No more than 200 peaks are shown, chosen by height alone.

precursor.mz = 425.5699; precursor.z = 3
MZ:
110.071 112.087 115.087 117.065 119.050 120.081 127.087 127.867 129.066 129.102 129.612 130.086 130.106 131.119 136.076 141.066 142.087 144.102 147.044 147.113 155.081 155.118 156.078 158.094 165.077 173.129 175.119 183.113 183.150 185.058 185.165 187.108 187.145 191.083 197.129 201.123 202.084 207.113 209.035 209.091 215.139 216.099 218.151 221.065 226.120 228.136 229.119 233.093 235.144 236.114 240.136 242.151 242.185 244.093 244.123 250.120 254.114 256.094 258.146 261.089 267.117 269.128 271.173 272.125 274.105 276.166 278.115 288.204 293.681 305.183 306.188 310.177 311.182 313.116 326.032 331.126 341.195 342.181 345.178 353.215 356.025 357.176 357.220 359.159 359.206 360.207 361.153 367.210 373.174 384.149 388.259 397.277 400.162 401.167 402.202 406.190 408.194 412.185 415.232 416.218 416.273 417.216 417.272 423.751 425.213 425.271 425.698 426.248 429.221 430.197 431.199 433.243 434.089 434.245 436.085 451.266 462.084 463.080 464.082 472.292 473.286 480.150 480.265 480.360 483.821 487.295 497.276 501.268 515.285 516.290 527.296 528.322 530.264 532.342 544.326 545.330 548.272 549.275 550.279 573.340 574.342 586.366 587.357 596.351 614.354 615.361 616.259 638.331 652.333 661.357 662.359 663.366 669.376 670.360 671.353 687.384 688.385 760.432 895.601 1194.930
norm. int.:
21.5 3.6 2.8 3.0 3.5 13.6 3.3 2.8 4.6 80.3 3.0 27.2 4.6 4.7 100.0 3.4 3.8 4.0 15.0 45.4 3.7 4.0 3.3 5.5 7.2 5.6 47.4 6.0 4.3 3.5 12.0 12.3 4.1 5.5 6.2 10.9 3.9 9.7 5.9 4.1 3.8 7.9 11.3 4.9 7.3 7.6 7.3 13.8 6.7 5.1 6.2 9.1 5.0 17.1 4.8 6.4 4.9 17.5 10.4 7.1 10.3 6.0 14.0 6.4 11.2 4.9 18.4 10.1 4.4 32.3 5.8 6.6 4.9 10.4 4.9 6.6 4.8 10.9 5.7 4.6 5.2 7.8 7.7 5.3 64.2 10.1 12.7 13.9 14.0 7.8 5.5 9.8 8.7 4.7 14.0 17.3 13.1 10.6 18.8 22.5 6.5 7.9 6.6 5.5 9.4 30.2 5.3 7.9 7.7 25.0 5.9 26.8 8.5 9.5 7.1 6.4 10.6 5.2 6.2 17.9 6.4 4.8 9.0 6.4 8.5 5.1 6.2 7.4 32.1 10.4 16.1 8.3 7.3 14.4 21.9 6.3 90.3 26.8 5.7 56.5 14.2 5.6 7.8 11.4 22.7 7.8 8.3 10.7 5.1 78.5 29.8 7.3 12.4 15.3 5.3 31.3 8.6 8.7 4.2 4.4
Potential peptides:
- LKDSAVLDQSAK (0.99)
Modified residues: none
Chemical formula: C54H95N15O20
Matched intensity: 38%
Bonds covered: 9 of 11
Source protein: Rab11 family-interacting protein 5 (RAB11FIP5, Q9BXF6)
Taxon: Homo sapiens
Neutral mass: 1273.688 Da
Order not fixed by the main ion series: L1-K2, S4-A5
Annotation: 129.102 = y(1)-H2O, 130.086 = y(1)-NH3, 130.106 = y(1)-H2O+i, 147.113 = y(1), 201.123 = y(2)-NH3, 218.151 = y(2), 242.185 = b(2), 256.094 = DSA-H2O internal, 258.146 = b(5)(2+), 274.105 = DSA internal, 305.183 = y(3), 306.188 = y(3)+i, 313.116 = DQS-H2O internal, 331.126 = DQS internal, 345.178 = y(10)(3+), 357.176 = LDQ internal, 357.220 = b(3), 373.174 = DSAV internal, 402.202 = KDSA internal, 415.232 = y(4)-H2O, 416.218 = y(4)-NH3, 433.243 = y(4), 434.245 = y(4)+i, 497.276 = b(5)-H2O, 515.285 = b(5), 516.290 = b(5)+i, 530.264 = y(5)-H2O, 548.272 = y(5), 549.275 = y(5)+i, 550.279 = y(5)+2i, 596.351 = b(6)-H2O, 614.354 = b(6), 615.361 = b(6)+i, 661.357 = y(6), 662.359 = y(6)+i, 663.366 = y(6)+2i, 760.432 = y(7)

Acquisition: Taxonomy: Homo sapiens. The digestion used trypsin. The peptides were measured on Orbitrap Fusion.